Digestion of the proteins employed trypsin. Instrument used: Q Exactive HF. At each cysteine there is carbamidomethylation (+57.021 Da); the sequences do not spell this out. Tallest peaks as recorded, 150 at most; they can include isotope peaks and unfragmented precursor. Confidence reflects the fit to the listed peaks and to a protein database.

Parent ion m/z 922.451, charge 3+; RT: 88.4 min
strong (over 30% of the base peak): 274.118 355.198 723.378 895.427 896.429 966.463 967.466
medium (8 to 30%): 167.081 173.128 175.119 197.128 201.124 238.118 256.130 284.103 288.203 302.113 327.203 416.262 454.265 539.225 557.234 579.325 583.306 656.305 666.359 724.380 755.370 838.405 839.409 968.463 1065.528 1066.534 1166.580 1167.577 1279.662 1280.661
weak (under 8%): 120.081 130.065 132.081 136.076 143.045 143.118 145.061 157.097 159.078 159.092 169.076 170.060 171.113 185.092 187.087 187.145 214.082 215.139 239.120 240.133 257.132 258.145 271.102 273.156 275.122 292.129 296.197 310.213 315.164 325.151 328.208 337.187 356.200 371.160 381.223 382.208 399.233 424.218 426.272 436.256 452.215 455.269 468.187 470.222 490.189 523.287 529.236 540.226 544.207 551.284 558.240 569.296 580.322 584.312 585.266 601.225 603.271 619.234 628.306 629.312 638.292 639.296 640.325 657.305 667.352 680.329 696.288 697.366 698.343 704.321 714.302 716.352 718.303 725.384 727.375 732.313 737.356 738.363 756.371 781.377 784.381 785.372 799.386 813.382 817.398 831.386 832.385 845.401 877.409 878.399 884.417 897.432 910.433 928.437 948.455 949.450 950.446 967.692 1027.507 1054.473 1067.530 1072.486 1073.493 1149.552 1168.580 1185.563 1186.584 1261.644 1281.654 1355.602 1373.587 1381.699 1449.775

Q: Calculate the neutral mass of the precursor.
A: Take the m/z, subtract 1.00728, multiply what remains by 3, and you get 2764.331 Da.

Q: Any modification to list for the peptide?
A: No, none to report.

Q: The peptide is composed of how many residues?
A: Peptide length = 28 residues.

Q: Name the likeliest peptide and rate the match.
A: {"DWPSAVVEGGSSGSGLLTVAGDGSYQLR": "99%"}

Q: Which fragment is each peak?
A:
966.46	y9
895.43	y8
723.38	y6
967.47	y9 iso1
896.43	y8 iso1
274.12	a2
355.20	PSAV internal
302.11	b2
238.12	PSA-18 internal
1166.58	y11
724.38	y6 iso1
175.12	y1
1065.53	y10
256.13	PSA internal
656.31	b6
838.41	y7
1167.58	y11 iso1
173.13	TV-28 internal
454.27	PSAVV internal
539.23	b5-18
968.46	y9 iso2
583.31	PSAVVE internal
579.33	y4
167.08	PS-18 internal
1066.53	y10 iso1
557.23	b5
1279.66	y12
666.36	y5
201.12	TV internal
288.20	y2
284.10	b2-18
755.37	b7
839.41	y7 iso1
197.13	LT-18 internal
416.26	y3
1280.66	y12 iso1
897.43	y8 iso2
185.09	PS internal
1168.58	y11 iso2
356.20	PSAV internal iso1
136.08	imm. Y
159.09	imm. W
171.11	AV internal
657.31	b6 iso1
948.46	y9-18
878.40	y8-17
877.41	y8-18
215.14	LT internal
584.31	PSAVVE internal iso1
143.12	AV-28 internal
638.29	b6-18
292.13	YQ internal
756.37	b7 iso1
628.31	a6
275.12	a2 iso1
725.38	y6 iso2
884.42	b8
399.23	y3-17
540.23	b5-18 iso1
468.19	b4-18
258.15	SAV internal
727.38	a7
558.24	b5 iso1
239.12	PSA-18 internal iso1
949.45	y9-18 iso1
1067.53	y10 iso2
737.36	b7-18
455.27	PSAVV internal iso1
1261.64	y12-18
257.13	PSA internal iso1
629.31	a6 iso1
529.24	a5
1149.55	y11-17
738.36	b7-18 iso1
145.06	GS internal
639.30	b6-18 iso1
1449.78	y14
159.08	SA internal
240.13	SAV-18 internal
1373.59	b15
157.10	PS-28 internal
187.15	LT-28 internal
950.45	y9-18 iso2
315.16	GSGL internal

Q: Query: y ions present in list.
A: y1, y2, y3, y4, y5, y6, y7, y8, y9, y10, y11, y12 and y14.